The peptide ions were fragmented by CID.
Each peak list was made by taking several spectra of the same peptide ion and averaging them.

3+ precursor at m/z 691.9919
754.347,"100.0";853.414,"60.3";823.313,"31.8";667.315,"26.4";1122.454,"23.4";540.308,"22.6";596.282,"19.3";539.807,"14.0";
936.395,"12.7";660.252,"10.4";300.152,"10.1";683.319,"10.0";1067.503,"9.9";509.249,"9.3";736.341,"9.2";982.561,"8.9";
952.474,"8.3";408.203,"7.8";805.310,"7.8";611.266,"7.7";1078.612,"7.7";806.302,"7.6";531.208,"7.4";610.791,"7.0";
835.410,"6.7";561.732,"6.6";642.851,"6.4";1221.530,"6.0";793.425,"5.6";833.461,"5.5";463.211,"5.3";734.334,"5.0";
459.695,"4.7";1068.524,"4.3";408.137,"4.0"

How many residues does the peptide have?
A total of 19 residues.

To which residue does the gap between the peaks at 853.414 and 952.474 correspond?
Here the gap is 99.060, a match for valine (V) with its residue mass of 99.068.

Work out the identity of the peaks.
LAD internal 300.152, DEY internal 408.137, y4 408.203, YLAD internal 463.211, y5 509.249, b4 531.208, y6 596.282, b5 660.252, y7 667.315, y8-18 736.341, y8 754.347, b6-18 805.310, b6-18 isotope 806.302, b6 823.313, y9-18 835.410, y9 853.414, b7 936.395, y10 952.474, y11 1067.503, y11 isotope 1068.524, b9 1122.454, b10 1221.530

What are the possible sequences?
{"WTQDEYLADVVSASTSSSK": "99%"}

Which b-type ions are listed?
b4, b5, b6, b7, b9 and b10.

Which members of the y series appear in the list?
y4, y5, y6, y7, y8, y9, y10 and y11.